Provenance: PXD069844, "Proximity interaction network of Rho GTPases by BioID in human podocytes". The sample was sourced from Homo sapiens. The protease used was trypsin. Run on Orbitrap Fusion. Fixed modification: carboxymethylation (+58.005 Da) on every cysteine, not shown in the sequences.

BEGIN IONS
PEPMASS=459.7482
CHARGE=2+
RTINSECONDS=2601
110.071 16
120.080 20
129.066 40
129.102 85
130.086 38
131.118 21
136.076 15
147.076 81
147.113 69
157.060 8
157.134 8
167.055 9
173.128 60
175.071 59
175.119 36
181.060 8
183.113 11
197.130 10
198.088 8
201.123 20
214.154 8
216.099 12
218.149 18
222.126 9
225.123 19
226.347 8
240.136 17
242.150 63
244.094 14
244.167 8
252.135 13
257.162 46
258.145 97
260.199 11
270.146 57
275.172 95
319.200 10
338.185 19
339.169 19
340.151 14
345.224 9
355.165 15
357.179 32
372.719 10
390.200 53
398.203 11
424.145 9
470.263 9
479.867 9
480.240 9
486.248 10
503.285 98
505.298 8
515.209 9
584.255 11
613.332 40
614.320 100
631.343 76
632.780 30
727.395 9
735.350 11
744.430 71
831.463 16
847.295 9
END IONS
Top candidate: SSLQLDQK (prob. 99%)
Monoisotopic mass: 917.4818 Da; Intensity explained: 73%; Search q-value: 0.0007; Source protein: Arf-GAP with SH3 domain, ANK repeat and PH domain-containing protein 1 (ASAP1, Q9ULH1); Protein positions: 295-302; Organism: Homo sapiens; Stretches of unproven order: none
Annotation:
614.320 → y5-NH3
503.285 → y4
258.145 → y2-NH3
275.172 → y2
129.102 → y1-H2O
147.076 → a2
631.343 → y5
744.430 → y6
147.113 → y1
242.150 → int LQ
173.128 → int SL-CO
175.071 → b2
270.146 → b3-H2O
390.200 → y3
257.162 → y2-H2O
613.332 → y5-H2O
130.086 → y1-NH3
357.179 → int QLD
201.123 → int SL
831.463 → y7
244.094 → int DQ
216.099 → int DQ-CO
398.203 → b4-H2O
183.113 → int SL-H2O
372.719 → y6 2+
727.395 → y6-NH3
470.263 → int LQLD
157.060 → b2-H2O
214.154 → int LQ-CO